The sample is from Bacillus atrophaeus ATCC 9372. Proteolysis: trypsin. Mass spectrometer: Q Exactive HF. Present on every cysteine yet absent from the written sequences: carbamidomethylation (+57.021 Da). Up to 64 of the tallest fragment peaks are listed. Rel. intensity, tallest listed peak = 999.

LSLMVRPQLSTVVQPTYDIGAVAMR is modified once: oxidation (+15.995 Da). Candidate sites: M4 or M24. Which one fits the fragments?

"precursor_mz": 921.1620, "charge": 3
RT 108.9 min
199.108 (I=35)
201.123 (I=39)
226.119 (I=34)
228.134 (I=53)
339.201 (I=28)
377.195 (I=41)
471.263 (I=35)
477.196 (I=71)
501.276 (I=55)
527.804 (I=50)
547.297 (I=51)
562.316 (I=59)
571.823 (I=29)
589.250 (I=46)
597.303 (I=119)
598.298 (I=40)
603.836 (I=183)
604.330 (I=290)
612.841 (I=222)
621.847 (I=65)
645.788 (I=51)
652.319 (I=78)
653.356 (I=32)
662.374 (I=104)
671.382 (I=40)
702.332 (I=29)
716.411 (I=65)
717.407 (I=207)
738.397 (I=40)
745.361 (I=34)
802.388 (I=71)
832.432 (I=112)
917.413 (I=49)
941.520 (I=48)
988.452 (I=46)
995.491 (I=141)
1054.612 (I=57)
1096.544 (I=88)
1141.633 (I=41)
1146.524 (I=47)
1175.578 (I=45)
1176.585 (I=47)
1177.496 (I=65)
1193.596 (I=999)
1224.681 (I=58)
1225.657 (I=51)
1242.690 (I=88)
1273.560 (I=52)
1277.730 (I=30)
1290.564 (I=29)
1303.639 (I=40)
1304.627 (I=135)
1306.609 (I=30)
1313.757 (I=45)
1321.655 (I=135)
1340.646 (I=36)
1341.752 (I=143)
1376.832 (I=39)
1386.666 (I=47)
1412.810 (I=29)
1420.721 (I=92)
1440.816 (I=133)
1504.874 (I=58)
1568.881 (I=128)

The signal assigned to y6 at 604.330, y7 at 717.407 and y11 at 1193.596 is compatible with M4 and not with M24. The site is M4, and the peptide is written LSLM(ox)VRPQLSTVVQPTYDIGAVAMR.

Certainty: very high
Marked peaks:
- 377.195: y3 +AMR
- 547.297: y5 +AV
- 604.330: y6 +G
- 717.407: y7 +I
- 832.432: y8 +D
- 995.491: y9 +Y
- 1096.544: y10 +T
- 1193.596: y11 +P
- 597.303: y11^2+
- 1321.655: y12 +Q
- 1420.721: y13 +V
- 201.123: b2 +LS
- 716.411: b6
- 941.520: b8 +PQ
- 471.263: b8^2+
- 1054.612: b9 +L
- 527.804: b9^2+
- 1141.633: b10 +S
- 1242.690: b11 +T
- 621.847: b11^2+
- 1341.752: b12 +V
- 671.382: b12^2+
- 1440.816: b13 +V
- 1568.881: b14 +Q
- 1175.578: y11-H2O
- 1303.639: y12-H2O
- 1304.627: y12-NH3
- 652.319: y12-H2O^2+
- 562.316: b10-H2O^2+
- 1224.681: b11-H2O
- 1225.657: b11-NH3
- 612.841: b11-H2O^2+
- 662.374: b12-H2O^2+
- 1376.832: b13-CH4SO
- 1504.874: b14-CH4SO
- 1313.757: a12
- 199.108: internal PT
- 226.119: internal PQ
- 228.134: internal VQ
- 339.201: internal PQL
- 477.196: internal PTYD
- 1176.585: y11-H2O M+1